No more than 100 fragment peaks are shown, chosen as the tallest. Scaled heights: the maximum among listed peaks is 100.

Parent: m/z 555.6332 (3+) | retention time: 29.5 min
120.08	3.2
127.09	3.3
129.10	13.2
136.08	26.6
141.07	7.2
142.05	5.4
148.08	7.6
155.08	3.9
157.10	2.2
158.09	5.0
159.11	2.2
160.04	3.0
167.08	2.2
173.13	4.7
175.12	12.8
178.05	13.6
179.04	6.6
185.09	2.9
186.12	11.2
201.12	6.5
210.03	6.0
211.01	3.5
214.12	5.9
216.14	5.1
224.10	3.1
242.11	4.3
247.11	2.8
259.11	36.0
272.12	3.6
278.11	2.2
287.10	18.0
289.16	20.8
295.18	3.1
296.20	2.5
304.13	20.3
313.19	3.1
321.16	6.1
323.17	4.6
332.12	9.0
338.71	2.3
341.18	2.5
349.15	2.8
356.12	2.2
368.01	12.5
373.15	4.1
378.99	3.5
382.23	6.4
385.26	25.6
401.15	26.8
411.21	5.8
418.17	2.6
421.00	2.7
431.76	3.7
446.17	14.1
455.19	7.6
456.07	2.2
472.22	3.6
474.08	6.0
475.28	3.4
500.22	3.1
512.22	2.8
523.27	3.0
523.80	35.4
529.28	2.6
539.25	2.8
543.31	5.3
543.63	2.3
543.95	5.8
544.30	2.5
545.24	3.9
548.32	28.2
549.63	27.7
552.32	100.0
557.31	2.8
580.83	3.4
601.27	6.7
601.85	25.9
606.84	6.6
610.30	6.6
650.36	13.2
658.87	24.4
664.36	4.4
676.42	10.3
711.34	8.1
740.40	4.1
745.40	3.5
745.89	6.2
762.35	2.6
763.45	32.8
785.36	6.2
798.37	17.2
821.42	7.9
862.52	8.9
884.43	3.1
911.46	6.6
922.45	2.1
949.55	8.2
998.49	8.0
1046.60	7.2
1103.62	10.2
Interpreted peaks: 175.12 [y1] | 385.26 [y3] | 548.32 [y4] | 676.42 [y5] | 338.71 [y5^2] | 763.45 [y6] | 382.23 [y6^2] | 862.52 [y7] | 431.76 [y7^2] | 949.55 [y8] | 475.28 [y8^2] | 1046.60 [y9] | 523.80 [y9^2] | 1103.62 [y10] | 552.32 [y10^2] | 601.85 [y11^2] | 658.87 [y12^2] | 740.40 [y13^2] | 349.15 [b2] | 745.89 [b13^2] | 543.31 [y10-18^2] | 650.36 [y12-17^2] | 332.12 [b2-17] | 446.17 [b3-17] | 545.24 [b4-17] | 601.27 [b5-18] | 785.36 [b7-18] | 884.43 [b8-18] | 158.09 [a1] | 321.16 [a2] | 549.63 [precursor-18^3] | 127.09 [int GP-28] | 129.10 [int VG-28] | 155.08 [int GP] | 157.10 [int VG] | 167.08 [int PS-18] | 185.09 [int PS] | 186.12 [int NV-28] | 214.12 [int NV] | 216.14 [int SK] | 224.10 [int GPS-18] | 242.11 [int GPS] | 278.11 [int YN] | 341.18 [int VGPS] | 136.08 [immonium Y]
Matches:
#1 [+57.0215]-QYNVGPSVSKYPLR - 80%
#2 something else - 20%
Precursor neutral mass: 1663.878 Da

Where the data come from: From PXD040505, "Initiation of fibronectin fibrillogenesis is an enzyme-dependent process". Sample species: Homo sapiens. Proteins were subjected to digestion with trypsin. Acquired with HCD fragmentation.